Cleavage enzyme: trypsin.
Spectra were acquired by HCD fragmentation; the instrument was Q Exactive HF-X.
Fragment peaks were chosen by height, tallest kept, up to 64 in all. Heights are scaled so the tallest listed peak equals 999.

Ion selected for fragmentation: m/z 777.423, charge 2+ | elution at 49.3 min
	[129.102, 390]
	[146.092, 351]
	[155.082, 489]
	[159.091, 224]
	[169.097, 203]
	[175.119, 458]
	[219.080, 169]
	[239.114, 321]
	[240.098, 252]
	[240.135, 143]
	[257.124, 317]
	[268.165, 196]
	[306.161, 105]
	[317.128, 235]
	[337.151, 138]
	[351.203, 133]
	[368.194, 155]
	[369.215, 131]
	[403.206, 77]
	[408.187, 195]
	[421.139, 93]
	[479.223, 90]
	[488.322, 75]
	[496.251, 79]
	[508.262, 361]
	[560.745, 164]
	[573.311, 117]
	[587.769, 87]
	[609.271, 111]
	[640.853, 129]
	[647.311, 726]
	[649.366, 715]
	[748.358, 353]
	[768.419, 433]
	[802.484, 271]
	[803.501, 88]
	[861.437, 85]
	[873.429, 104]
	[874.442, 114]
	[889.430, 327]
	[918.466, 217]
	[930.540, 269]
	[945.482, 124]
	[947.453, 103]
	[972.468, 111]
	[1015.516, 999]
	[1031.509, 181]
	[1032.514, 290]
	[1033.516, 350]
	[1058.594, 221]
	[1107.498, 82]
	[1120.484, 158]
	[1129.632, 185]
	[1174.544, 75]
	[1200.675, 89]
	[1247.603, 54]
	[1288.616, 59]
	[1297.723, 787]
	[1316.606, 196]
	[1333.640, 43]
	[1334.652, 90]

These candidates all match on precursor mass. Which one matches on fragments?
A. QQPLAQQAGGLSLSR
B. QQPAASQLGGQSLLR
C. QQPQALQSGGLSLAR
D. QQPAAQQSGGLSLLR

D. Series b and y, matched ions: 5 for A, 9 for B, 5 for C and 11 for D.

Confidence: high
Assigned peaks:
175.12,y1
488.32,y4
802.48,y8
930.54,y9
1058.59,y10
1129.63,y11
1200.68,y12
1297.72,y13
649.37,y13^2+
257.12,b2
496.25,b5
640.85,y13-NH3^2+
239.11,b2-H2O
240.10,b2-NH3
337.15,b3-NH3
408.19,b4-NH3
479.22,b5-NH3
768.42,parent-H2O^2+
240.14,internal-PAA
368.19,internal-QPAA
Apparently also in the isolation window: WFKDHYQDPVPGITPSSSNR, 3+, precursor 777.71. Ions: y6 647.31, y7 748.36, y9 918.47, y10 1015.52, b8 1120.48, b10 1316.61